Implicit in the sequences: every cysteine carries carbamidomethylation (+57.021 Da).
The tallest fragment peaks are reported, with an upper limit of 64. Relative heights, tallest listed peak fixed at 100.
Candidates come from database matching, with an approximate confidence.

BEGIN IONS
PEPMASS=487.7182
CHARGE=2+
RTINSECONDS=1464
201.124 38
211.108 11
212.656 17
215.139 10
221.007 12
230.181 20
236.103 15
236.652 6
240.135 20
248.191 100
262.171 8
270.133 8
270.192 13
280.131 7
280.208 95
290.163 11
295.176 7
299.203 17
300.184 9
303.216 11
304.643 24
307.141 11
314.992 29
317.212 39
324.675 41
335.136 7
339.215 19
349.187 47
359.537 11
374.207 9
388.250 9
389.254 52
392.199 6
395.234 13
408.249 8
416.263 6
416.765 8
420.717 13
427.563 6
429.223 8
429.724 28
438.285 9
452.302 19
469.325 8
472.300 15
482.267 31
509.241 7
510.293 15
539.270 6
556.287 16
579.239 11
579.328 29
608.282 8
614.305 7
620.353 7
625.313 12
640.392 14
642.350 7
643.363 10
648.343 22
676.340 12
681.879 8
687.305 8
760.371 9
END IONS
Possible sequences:
* EVS[Phospho]PSDVR[Label:13C(6)] (very high)
Mass error: +0.5 ppm; Intensity explained: 24%; Backbone bonds with an ion: 4 of 7; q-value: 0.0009; Source protein: Protein ELYS (AHCTF1, Q8WYP5); Organism: Homo sapiens; Precursor neutral mass: 973.422 Da
Annotation: 280.208 (y_2), 324.675 (y_6-98(2+)), 201.124 (a_2), 482.267 (y_4), 648.343 (y_6-98), 395.234 (y_3), 290.163 (y_5(2+)), 211.108 (b_2-18), 374.207 (y_7-98(2+))

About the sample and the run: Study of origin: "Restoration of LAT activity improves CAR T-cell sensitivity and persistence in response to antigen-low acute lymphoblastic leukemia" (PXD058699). Sample: Homo sapiens. Sample details: strain: Jurkat (CD22BBz CAR clone) co-incubated with NALM6; material: cells; time: 15 min co-incubation; extract: phosphopeptides (TiO2 and Fe-NTA enrichment); fraction: high pH fraction 6. The proteins had been digested by trypsin. Data were collected with HCD fragmentation on Q Exactive HF-X.